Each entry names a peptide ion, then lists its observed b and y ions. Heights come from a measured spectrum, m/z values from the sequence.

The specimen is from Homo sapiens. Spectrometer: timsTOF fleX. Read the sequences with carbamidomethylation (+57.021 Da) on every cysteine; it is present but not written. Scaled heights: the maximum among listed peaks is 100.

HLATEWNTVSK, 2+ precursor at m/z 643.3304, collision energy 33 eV
#1 [852.400]=37 (b7)
#2 [953.448]=100 (b8)
#3 [964.473]=31 (y8)
#4 [1035.510]=31 (y9)
#5 [1052.516]=15 (b9)
#6 [1148.595]=91 (y10)

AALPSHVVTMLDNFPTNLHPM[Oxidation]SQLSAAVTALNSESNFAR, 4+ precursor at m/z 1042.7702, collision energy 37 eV
#1 [810.374]=51 (y7)
#2 [924.417]=39 (y8)
#3 [961.496]=81 (b18^2)
#4 [1037.501]=56 (y9)
#5 [1108.538]=14 (y10)
#6 [1124.045]=85 (y21^2)
#7 [1209.586]=100 (y11)

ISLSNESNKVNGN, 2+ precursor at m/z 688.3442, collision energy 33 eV
#1 [731.357]=46 (b7)
#2 [845.400]=44 (b8)
#3 [973.495]=11 (b9)
#4 [975.449]=12 (y9)
#5 [1062.481]=100 (y10)
#6 [1072.563]=10 (b10)

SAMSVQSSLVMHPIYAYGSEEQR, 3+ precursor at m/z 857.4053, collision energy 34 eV
#1 [891.424]=32 (b9)
#2 [896.938]=32 (y15^2)
#3 [933.450]=32 (b17^2)
#4 [939.417]=7 (y8)
#5 [940.454]=37 (y16^2)
#6 [961.961]=31 (b18^2)
#7 [983.970]=100 (y17^2)
#8 [990.492]=21 (b10)
#9 [1005.477]=38 (b19^2)
#10 [1047.999]=34 (y18^2)
#11 [1097.533]=23 (y19^2)
#12 [1102.480]=6 (y9)
#13 [1121.533]=24 (b11)
#14 [1141.050]=55 (y20^2)
#15 [1206.570]=15 (y21^2)

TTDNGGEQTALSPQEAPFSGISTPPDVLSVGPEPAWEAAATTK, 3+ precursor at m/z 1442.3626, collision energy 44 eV
#1 [877.441]=22 (y8)
#2 [904.364]=21 (b9)
#3 [975.401]=70 (b10)
#4 [1018.520]=87 (y20^2)
#5 [1045.531]=25 (y10)
#6 [1069.044]=72 (y21^2)
#7 [1088.485]=30 (b11)
#8 [1197.613]=100 (y24^2)
#9 [1241.129]=61 (y25^2)

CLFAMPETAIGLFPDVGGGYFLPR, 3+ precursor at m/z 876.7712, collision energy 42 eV
#1 [720.321]=56 (b6)
#2 [804.433]=18 (y15^2)
#3 [849.363]=8 (b7)
#4 [866.452]=13 (y8)
#5 [950.411]=9 (b8)
#6 [965.520]=44 (y9)
#7 [1003.523]=57 (y19^2)
#8 [1021.448]=100 (b9)
#9 [1069.043]=41 (y20^2)
#10 [1080.547]=66 (y10)
#11 [1134.532]=53 (b10)
#12 [1177.600]=31 (y11)
#13 [1191.554]=9 (b11)
#14 [1234.638]=46 (y23^2)

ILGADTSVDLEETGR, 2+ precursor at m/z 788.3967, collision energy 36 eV
#1 [591.273]=17 (y5)
#2 [658.341]=12 (b7)
#3 [757.409]=2 (b8)
#4 [819.384]=6 (y7)
#5 [872.436]=2 (b9)
#6 [918.453]=3 (y8)
#7 [985.520]=16 (b10)
#8 [1005.485]=100 (y9)
#9 [1106.532]=21 (y10)
#10 [1114.563]=3 (b11)
#11 [1221.559]=23 (y11)
#12 [1349.618]=11 (y13)

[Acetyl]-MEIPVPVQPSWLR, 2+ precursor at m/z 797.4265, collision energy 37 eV
#1 [786.426]=2 (y6)
#2 [808.427]=1 (b7)
#3 [885.494]=1 (y7)
#4 [936.486]=1 (b8)
#5 [982.547]=100 (y8)
#6 [1033.539]=1 (b9)
#7 [1081.615]=4 (y9)
#8 [1178.668]=2 (y10)

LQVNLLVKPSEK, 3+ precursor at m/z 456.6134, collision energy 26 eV
#1 [457.289]=7 (y8^2)
#2 [800.488]=20 (y7)
#3 [913.572]=100 (y8)
#4 [1027.615]=42 (y9)
#5 [1126.683]=14 (y10)

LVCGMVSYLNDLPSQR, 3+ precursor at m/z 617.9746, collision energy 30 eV
#1 [561.252]=52 (b5)
#2 [820.382]=36 (y14^2)
#3 [829.416]=65 (y7)
#4 [910.416]=100 (b8)
#5 [942.500]=57 (y8)
#6 [1023.500]=76 (b9)
#7 [1105.564]=56 (y9)

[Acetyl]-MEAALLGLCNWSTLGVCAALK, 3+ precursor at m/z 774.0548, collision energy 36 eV
#1 [661.370]=81 (y6)
#2 [740.358]=49 (y13^2)
#3 [831.476]=77 (y8)
#4 [932.523]=57 (y9)
#5 [938.495]=19 (y17^2)
#6 [1001.479]=100 (b9)
#7 [1019.555]=21 (y10)

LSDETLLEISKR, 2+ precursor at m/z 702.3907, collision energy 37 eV
#1 [546.241]=14 (b5)
#2 [659.325]=14 (b6)
#3 [858.541]=19 (y7)
#4 [901.451]=27 (b8)
#5 [959.588]=100 (y8)
#6 [1088.631]=5 (y9)
#7 [1203.658]=12 (y10)